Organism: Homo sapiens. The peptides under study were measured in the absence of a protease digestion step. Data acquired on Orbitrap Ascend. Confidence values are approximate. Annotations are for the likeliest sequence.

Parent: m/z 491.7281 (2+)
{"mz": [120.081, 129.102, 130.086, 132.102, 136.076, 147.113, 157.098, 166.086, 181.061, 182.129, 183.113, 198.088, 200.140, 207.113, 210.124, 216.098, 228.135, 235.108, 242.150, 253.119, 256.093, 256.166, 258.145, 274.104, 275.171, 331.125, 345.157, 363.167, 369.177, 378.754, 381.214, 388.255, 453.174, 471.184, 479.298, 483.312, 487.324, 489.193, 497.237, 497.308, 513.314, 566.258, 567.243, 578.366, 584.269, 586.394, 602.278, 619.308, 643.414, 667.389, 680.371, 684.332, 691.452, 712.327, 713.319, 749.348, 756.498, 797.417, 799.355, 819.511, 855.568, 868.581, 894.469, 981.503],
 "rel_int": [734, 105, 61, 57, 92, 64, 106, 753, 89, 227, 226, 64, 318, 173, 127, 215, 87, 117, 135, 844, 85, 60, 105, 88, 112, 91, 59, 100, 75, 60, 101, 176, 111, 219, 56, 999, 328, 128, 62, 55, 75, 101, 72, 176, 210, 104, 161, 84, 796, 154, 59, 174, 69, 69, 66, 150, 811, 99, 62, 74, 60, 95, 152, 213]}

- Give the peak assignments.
  y1 +F (166.09); y2 +S (253.12); b2 +SQ (216.10); b3 +D (331.13); b5 +GT (489.19); b6 +L (602.28); y2-H2O (235.11); y3-H2O (363.17); y7-H2O (749.35); b2-H2O (198.09); b5-H2O (471.18); b6-H2O (584.27); b7-H2O (712.33); b8-H2O (799.36); DGT-H2O internal (256.09); DGT internal (274.10); imm F (120.08)

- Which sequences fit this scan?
  SQDGTLQSF
Match confidence: high
Other candidates: none found

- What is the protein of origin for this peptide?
  WD repeat-containing protein 36 (WDR36, Q8NI36), residues 343 to 351.

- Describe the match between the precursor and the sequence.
  The error is +1.3 ppm, given a calculated m/z of 491.7274.

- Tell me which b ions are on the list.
  b2, b3, b5 and b6.